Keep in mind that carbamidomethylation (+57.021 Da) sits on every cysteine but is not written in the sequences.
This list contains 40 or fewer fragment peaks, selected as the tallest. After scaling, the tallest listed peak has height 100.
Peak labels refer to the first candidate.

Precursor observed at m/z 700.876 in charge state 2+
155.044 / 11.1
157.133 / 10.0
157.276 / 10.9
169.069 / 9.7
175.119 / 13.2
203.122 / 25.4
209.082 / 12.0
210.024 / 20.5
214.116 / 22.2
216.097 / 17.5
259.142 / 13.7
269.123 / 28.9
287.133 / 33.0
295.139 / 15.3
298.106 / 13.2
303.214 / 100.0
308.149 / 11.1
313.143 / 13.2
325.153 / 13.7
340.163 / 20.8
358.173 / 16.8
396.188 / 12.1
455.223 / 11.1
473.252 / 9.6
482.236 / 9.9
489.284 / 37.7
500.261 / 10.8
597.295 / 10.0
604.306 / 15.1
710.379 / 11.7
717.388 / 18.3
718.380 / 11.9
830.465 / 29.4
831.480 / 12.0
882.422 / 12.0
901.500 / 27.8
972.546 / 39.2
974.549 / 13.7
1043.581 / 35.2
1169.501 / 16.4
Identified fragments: 175.119 = y1; 303.214 = y2; 489.284 = y4; 604.306 = y5; 717.388 = y6; 830.465 = y7; 901.500 = y8; 972.546 = y9; 1043.581 = y10; 287.133 = b3; 358.173 = b4; 269.123 = b3-H2O; 340.163 = b4-H2O; 482.236 = b6-H2O; 259.142 = a3; 216.097 = internal SQ
Candidate peptides: {"ASQAAAALLDADKR": "confident"}
Modifications: none | Elemental formula: C58H101N19O21 | Calculated monoisotopic mass: 1399.7419 Da | Matched intensity: 59% | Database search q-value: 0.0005 | Order not fixed by the main ion series: A1-Q3, A11-D12

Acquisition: The sample was prepared from Chlamydomonas reinhardtii. The study examines how the green alga Chlamydomonas reinhardtii adapts to moderate salt stress, which raises neutral lipid content without slowing growth. Exponential-phase cultures were given 0.1 M NaCl or plain TAP medium for 24 hours, and the nuclear proteome was compared in three biological replicates per condition. Conditions of this sample: strain: CC-503 cw92 mt+; material: cells; extract: nuclear proteins; medium: TAP medium; time: 24 h. Proteins were subjected to digestion with trypsin. Instrument: maXis.